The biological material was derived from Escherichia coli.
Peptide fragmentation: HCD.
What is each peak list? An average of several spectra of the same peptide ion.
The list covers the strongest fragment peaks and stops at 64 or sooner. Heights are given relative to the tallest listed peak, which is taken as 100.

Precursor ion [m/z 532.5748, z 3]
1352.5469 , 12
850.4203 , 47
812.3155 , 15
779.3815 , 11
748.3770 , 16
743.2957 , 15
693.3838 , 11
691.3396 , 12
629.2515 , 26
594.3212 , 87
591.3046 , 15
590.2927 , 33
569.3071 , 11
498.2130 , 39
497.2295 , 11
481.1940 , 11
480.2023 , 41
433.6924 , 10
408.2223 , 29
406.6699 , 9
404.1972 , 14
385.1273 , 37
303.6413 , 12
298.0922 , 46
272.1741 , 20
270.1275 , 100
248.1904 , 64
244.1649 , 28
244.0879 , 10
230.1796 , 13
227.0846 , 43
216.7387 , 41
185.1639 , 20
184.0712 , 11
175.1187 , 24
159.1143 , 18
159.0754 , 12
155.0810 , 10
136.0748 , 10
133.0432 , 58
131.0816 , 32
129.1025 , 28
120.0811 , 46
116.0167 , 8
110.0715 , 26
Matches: {"C[Carbamidomethyl]HSIMNC[Carbamidomethyl]VSVC[Carbamidomethyl]PK[Label:2H(4)]": 0.99}
Modifications: carbamidomethylation on C1, carbamidomethylation on C7, carbamidomethylation on C11 and a SILAC label on K13 | Elemental formula: C63H102[2H]4N20O20S4 | Monoisotopic mass: 1594.7026 Da | Share of listed intensity explained: 41%
What each peak is: 110.0715 (Imm-H) | 133.0432 (a1) | 230.1796 (y2-H2O) | 248.1904 (y2) | 298.0922 (b2) | 385.1273 (b3) | 408.2223 (y3) | 480.2023 (b4-H2O) | 498.2130 (b4) | 594.3212 (y5) | 629.2515 (b5) | 693.3838 (y6) | 743.2957 (b6)